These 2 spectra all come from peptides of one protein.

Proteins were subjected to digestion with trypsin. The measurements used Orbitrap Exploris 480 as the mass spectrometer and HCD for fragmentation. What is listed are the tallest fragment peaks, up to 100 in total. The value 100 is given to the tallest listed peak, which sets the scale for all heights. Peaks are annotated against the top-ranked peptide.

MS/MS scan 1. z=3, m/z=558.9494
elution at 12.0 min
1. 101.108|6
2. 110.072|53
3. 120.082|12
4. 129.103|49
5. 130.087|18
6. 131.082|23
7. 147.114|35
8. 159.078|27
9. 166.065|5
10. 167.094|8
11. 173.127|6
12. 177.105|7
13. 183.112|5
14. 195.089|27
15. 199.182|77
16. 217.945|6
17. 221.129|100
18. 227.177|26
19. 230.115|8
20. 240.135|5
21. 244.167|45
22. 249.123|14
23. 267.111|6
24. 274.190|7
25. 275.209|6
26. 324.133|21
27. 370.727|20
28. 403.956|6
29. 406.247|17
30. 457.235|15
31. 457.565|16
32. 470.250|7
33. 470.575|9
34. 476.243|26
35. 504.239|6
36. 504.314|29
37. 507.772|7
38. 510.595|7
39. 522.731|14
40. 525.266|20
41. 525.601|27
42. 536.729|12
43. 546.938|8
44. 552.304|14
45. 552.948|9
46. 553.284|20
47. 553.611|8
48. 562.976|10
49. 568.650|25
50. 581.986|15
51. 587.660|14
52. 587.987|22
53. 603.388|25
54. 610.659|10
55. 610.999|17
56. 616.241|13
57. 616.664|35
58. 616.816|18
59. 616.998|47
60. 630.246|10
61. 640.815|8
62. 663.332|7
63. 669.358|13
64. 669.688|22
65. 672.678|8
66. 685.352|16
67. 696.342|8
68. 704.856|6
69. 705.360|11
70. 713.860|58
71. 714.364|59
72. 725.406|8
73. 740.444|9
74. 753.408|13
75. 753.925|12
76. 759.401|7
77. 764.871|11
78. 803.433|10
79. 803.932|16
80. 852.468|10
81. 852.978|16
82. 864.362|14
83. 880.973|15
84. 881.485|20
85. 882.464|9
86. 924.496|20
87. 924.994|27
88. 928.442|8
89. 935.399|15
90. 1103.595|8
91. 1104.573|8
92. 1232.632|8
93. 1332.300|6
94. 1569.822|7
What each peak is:
mz,ion
221.129,a2
714.364,y12(2+) M+1
713.860,y12(2+)
110.072,imm(H)
129.103,y1-H2O
147.114,y1
504.314,y4
525.601,y13(3+) M+1
476.243,y12(3+)
603.388,y5
324.133,internal GHE
525.266,y13(3+)
370.727,y6(2+)
553.284,p-NH3(3+)
130.087,y1-NH3
616.816,y10(2+)
406.247,y7(2+)
457.565,y11(3+) M+1
685.352,y11(2+)
457.235,y11(3+)
935.399,b8
249.123,b2
864.362,b7
552.304,y9(2+)
120.082,imm(F)
536.729,b9(2+)
705.360,y12-NH3(2+)
764.871,b13(2+)
552.948,p-H2O(3+)
740.444,y6
1103.595,y9
1232.632,y10
704.856,y12-H2O(2+)
275.209,y2
101.108,imm(K)
ID: TFGHEYEAHVTQKK
Confidence in the match: very strong, 99%
Close rivals: none found

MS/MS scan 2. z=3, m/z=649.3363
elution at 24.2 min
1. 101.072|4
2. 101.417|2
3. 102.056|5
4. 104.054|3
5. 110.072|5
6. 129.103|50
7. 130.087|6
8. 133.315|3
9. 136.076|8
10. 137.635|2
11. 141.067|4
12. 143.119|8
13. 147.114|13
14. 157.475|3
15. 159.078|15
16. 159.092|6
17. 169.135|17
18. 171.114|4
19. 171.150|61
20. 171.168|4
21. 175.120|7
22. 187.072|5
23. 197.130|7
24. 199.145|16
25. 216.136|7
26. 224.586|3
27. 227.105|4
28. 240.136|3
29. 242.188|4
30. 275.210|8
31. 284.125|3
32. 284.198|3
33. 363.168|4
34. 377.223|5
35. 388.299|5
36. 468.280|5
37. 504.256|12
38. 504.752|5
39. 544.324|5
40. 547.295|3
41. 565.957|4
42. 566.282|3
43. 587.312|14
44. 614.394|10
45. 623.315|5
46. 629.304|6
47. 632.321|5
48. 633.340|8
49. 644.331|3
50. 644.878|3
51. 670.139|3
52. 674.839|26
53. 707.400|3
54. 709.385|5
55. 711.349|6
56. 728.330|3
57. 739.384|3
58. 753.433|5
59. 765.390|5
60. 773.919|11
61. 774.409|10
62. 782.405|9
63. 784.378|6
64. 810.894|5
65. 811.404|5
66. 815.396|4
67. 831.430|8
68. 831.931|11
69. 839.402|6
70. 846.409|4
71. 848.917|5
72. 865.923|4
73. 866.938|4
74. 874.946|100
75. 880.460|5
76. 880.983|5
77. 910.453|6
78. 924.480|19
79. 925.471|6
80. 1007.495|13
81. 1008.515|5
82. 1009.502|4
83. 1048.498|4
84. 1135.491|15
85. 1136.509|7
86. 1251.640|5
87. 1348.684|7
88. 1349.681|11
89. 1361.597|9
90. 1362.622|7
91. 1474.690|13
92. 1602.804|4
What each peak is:
mz,ion
129.103,y1-H2O
674.839,y12(2+)
159.078,a2
587.312,y16(3+)
1007.495,y9
147.114,y1
504.256,y9(2+)
831.931,y15(2+)
1349.681,y12 M+1
774.409,b8-H2O
782.405,y14(2+)
136.076,imm(Y)
1348.684,y12
839.402,y7
130.087,y1-NH3
910.453,y8
711.349,y6
159.092,imm(W)
880.460,y16(2+)
187.072,b2
102.056,imm(E)
1251.640,y11
101.072,imm(Q)
284.125,b3
ID: GEPVSKPPFPAQSGYWAK
Confidence in the match: very strong, 99%
Close rivals: none found

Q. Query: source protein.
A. NADH-quinone oxidoreductase subunit F (C3Y92_00835, A0A4P6HFD4, Solidesulfovibrio carbinolicus).

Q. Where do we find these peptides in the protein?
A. GEPVSKPPFPAQSGYWAK (192-209), TFGHEYEAHVTQKK (410-423).

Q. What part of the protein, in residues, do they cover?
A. Sequence coverage is 7% (32 of 490 residues).